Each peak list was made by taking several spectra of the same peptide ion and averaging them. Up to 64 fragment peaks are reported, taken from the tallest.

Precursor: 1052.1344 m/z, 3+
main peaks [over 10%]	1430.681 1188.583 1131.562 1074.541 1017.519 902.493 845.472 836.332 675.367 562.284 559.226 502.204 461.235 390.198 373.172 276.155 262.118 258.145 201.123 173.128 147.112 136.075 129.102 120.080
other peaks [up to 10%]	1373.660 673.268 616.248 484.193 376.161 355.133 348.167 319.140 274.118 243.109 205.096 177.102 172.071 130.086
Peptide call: GGSGGGFGGGYGSGFGGFGGFGGGAGGGDGGILTANEK (90%)
Modified residues: none; Bonds covered: 14 of 37; Protein match: Keratin, type I cytoskeletal 9 (KRT9, P35527); Location: 117-154; Protein's organism: Homo sapiens; Order taken from the database: G1-F21, G23-A25, G31-I32
Fragment ions: 120.080: immonium F, 129.102: y1-18, 130.086: y1-17, 136.075: immonium Y, 147.112: y1, 172.071: internal GGG, 177.102: internal GF-28, 205.096: internal GF, 243.109: internal GGGA, 258.145: y2-18, 262.118: internal GGF, 276.155: y2, 319.140: internal GGGF, 355.133: b6-18, 373.172: y3-17, 390.198: y3, 461.235: y4, 502.204: b7-18, 559.226: b8-18, 562.284: y5, 616.248: b9-18, 673.268: b10-18, 675.367: y6, 836.332: b11-18, 845.472: y8, 902.493: y9, 1017.519: y10, 1074.541: y11, 1131.562: y12, 1188.583: y13, 1373.660: y16, 1430.681: y17

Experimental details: The origin of the sample is Homo sapiens. Precursor fragmentation: HCD.